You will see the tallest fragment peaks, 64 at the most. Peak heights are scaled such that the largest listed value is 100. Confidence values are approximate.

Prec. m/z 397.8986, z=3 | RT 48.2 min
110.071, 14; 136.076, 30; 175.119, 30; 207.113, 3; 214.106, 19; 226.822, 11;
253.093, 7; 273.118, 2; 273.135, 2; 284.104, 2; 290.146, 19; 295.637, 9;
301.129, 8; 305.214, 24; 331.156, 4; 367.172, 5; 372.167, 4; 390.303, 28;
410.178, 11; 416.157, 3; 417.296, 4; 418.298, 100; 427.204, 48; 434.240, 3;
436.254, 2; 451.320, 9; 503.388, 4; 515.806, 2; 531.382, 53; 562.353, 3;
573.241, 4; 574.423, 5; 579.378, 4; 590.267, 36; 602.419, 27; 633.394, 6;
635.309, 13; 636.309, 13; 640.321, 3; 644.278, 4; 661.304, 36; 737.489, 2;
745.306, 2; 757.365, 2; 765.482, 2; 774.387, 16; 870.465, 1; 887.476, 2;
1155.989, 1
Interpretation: [+304.2071]-LLAYHDR
How sure: 99%
Chemical formula: C48[13C]7H87N13[15N]2O14
Precursor error: +0.6 ppm
Share of listed intensity explained: 86%
Bond coverage: 6 of 6
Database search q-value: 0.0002
Neutral mass: 1190.674 Da
What each peak is: 110.071: imm. H, 136.076: imm. Y, 175.119: y1, 214.106: y3++, 253.093: int. HD, 273.118: y2-NH3, 273.135: int. YH-CO, 290.146: y2, 295.637: y4++, 301.129: int. YH, 305.214: tag ion, 331.156: y5++, 372.167: int. AYH, 390.303: a1, 410.178: y3-NH3, 416.157: int. YHD, 418.298: b1, 427.204: y3, 503.388: a2, 531.382: b2, 573.241: y4-NH3, 574.423: a3, 590.267: y4, 602.419: b3, 644.278: y5-NH3, 661.304: y5, 737.489: a4, 757.365: y6-NH3, 765.482: b4, 774.387: y6

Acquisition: Digestion of the proteins employed trypsin. Spectrometer: Orbitrap Fusion Lumos.